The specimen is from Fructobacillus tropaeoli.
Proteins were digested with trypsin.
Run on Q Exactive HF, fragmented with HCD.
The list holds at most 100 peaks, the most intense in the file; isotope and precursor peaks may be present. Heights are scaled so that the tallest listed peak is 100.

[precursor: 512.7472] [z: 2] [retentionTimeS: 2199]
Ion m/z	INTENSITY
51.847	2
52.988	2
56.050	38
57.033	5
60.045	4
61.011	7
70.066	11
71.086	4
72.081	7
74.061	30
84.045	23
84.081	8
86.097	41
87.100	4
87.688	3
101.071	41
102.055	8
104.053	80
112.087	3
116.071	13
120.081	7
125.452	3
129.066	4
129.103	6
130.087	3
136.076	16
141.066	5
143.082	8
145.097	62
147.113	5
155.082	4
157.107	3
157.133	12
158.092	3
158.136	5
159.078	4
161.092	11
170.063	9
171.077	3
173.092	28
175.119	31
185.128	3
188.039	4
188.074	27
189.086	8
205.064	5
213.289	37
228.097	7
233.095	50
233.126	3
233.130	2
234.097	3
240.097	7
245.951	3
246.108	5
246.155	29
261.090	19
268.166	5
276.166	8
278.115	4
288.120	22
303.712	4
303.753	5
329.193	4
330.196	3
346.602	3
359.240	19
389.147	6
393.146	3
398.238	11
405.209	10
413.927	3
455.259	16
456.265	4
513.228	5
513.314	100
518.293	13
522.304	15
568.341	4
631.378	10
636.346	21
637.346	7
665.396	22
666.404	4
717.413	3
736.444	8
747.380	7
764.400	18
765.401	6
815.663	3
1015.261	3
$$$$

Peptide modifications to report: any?
Modifications to report: none.

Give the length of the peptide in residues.
Number of residues: 8.

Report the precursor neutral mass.
The m/z less the proton mass (1.00728), all multiplied by 2, is 1023.480 Da.

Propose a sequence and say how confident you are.
MEQNYIAR (firm)

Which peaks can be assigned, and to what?
175.12 y1
246.16 y2
359.24 y3
522.30 y4
636.35 y5
764.40 y6
261.09 b2
389.15 b3
157.11 y1-H2O
158.09 y1-NH3
747.38 y6-NH3
233.10 a2
84.05 immonium E-H2O
86.10 immonium L/I
101.07 immonium Q
102.06 immonium E
104.05 immonium M
112.09 immonium R-NH3
136.08 immonium Y
87.10 immonium L/I isotope
234.10 a2 isotope
637.35 y5 isotope
765.40 y6 isotope
Likely also present: STGM(ox)IIETR/2 at m/z 512.26, with b2 189.09, b3 246.11, y2 276.17, b4 393.15, y3 405.21, y4 518.29, y5 631.38